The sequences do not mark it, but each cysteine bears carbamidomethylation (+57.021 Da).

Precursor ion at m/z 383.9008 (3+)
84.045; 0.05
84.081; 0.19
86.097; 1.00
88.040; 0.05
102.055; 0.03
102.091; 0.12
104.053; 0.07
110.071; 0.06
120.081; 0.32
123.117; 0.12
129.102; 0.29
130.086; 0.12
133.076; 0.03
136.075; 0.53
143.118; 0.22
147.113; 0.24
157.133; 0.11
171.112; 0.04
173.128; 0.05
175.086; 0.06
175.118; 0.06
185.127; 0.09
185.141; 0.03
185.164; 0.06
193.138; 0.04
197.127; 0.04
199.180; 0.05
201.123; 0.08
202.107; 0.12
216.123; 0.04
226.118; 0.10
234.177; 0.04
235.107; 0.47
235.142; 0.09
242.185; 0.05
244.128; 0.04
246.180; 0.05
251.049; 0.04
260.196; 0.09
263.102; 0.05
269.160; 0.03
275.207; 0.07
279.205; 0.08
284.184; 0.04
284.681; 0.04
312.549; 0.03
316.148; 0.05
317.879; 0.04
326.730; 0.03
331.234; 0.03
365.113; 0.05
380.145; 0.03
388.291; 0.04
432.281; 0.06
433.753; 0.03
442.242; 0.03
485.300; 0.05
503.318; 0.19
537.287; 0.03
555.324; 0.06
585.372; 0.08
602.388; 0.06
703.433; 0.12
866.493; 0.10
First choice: IAVYTDVLKK [0.95]
Modifications: none | Theoretical neutral mass: 1148.6805 Da | Share of listed intensity explained: 47% | Bonds covered: 7 of 9 | Protein's organism: Danio rerio
Peaks accounted for:
m/z 147.113: y1
m/z 275.207: y2
m/z 388.291: y3
m/z 602.388: y5
m/z 703.433: y6
m/z 866.493: y7
m/z 433.753: y7²⁺
m/z 185.127: b2
m/z 129.102: y1-H2O
m/z 130.086: y1-NH3
m/z 157.133: a2
m/z 316.148: TDV internal
m/z 380.145: YTD internal
m/z 84.081: imm(K-NH3)
m/z 86.097: imm(L/I)
m/z 88.040: imm(D)
m/z 136.075: imm(Y)

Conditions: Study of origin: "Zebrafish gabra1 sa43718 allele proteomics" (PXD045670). Organism: Danio rerio. The sample: material: whole brain homogenate. The proteins were cleaved with trypsin. Measured on Q Exactive.